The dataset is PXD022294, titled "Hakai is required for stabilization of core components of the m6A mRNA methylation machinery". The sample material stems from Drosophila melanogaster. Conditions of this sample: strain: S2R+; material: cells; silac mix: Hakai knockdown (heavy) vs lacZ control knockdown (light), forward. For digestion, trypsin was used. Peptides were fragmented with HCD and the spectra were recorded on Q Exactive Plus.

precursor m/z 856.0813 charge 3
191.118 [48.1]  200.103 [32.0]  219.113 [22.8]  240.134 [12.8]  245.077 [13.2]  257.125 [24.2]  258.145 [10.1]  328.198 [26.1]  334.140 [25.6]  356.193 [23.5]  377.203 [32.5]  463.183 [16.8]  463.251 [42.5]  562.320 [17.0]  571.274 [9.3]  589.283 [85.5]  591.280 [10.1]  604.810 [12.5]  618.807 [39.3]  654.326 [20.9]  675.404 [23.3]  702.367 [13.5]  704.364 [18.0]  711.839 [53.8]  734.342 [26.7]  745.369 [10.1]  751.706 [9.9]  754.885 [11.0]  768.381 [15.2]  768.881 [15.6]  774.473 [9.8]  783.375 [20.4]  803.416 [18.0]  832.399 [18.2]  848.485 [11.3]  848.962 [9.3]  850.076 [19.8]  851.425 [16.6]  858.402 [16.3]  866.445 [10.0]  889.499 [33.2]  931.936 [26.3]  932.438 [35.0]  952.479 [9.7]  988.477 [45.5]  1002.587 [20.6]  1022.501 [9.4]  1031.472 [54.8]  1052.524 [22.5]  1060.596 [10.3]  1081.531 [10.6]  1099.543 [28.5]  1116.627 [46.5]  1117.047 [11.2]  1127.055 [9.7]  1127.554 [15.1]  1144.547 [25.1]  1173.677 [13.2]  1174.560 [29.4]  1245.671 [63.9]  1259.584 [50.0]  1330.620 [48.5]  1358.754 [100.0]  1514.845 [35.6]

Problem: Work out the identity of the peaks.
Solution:
a2 191.118
b2 219.113
internal DE 245.077
y2-H2O 258.145
b3 334.140
y3 377.203
b4 463.183
y5-H2O 571.274
y5 589.283
b5 591.280
b10^2 618.807
b11^2 654.326
y6 702.367
b6 704.364
b12^2 711.839
y12^2 734.342
b13^2 768.381
b13^2 iso1 768.881
y19^3 783.375
y7 803.416
y20^3 832.399
precursor-H2O^3 850.076
b7 851.425
y14^2 858.402
y15^2 931.936
y15^2 iso1 932.438
b8 952.479
y16^2 988.477
y8 1031.472
y17^2 1052.524
b9-H2O 1081.531
b9 1099.543
y18^2 1117.047
y9 1144.547
y19^2 1174.560
y10 1259.584
y11 1330.620

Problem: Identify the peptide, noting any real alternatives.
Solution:
1. AFDEKLFTFHADIC(nem)TLPDTEK - 0.99